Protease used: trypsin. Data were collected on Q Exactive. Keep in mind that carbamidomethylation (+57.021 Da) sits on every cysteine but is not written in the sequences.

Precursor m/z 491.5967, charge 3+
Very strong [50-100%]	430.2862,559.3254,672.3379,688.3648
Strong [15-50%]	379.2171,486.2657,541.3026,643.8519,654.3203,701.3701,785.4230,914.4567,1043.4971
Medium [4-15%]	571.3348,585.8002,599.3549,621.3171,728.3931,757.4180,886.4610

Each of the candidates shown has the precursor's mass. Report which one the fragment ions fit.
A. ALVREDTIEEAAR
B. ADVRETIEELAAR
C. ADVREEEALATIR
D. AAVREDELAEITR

Option B. Tally of matched b and y ions: 3 for A, 8 for B, 2 for C and 1 for D.

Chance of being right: 0.99
Labelled peaks:
486.27: VRET internal
541.30: y5-H2O
559.33: y5
585.80: y10-NH3 2+
643.85: y11 2+
654.32: b6-H2O
672.34: b6
688.36: y6
701.37: y12 2+
757.42: a7
785.42: b7
886.46: a8
914.46: b8
1043.50: b9